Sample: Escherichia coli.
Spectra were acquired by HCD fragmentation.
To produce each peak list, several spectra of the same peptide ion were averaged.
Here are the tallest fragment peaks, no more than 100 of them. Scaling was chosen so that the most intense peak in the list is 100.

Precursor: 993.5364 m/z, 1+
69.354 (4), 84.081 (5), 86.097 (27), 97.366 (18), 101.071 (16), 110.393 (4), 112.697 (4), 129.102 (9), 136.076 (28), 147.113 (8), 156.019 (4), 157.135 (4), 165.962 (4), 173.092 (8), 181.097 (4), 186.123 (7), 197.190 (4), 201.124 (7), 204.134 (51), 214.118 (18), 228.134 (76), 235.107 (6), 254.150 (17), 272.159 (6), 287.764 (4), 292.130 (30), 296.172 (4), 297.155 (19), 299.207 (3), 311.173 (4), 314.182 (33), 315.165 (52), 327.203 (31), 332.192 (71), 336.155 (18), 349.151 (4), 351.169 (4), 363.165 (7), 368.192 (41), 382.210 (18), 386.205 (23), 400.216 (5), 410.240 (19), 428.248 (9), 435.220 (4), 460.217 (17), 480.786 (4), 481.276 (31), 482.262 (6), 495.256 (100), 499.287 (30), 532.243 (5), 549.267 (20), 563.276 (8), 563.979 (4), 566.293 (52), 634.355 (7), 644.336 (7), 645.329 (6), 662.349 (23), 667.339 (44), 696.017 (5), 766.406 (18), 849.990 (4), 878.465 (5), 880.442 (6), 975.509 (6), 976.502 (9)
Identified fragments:
m/z 147.113: y(1) +K
m/z 204.134: y(2) +G
m/z 332.192: y(3) +Q
m/z 495.256: y(4) +Y
m/z 566.293: y(5) +A
m/z 667.339: y(6) +T
m/z 766.406: y(7) +V
m/z 880.442: y(8) +N
m/z 228.134: b(2) +IN
m/z 327.203: b(3) +V
m/z 428.248: b(4) +T
m/z 499.287: b(5) +A
m/z 662.349: b(6) +Y
m/z 129.102: y(1)-H2O
m/z 186.123: y(2)-H2O
m/z 314.182: y(3)-H2O
m/z 549.267: y(5)-NH3
m/z 410.240: b(4)-H2O
m/z 481.276: b(5)-H2O
m/z 482.262: b(5)-NH3
m/z 644.336: b(6)-H2O
m/z 645.329: b(6)-NH3
m/z 299.207: a(3)
m/z 634.355: a(6)
m/z 976.502: precursor-NH3
m/z 173.092: int. TA
m/z 201.124: int. VT
m/z 214.118: int. NV
m/z 235.107: int. AY
m/z 254.150: int. VTA-H2O
m/z 272.159: int. VTA
m/z 292.130: int. YQ
m/z 297.155: int. NVT-H2O
m/z 315.165: int. NVT
m/z 336.155: int. TAY
m/z 349.151: int. YQG
m/z 363.165: int. AYQ
m/z 386.205: int. NVTA
m/z 435.220: int. VTAY
m/z 84.081: imm(K-NH3)
m/z 86.097: imm(L/I)
m/z 101.071: imm(Q)
m/z 136.076: imm(Y)
Potential peptides:
  INVTAYQGK 99%
Mods: none; Formula: C44H72N12O14; Intensity explained: 84%; From protein: Outer membrane lipoprotein DolP (dolP, P64596); Protein positions: 70-78; Residues the ladder does not order: none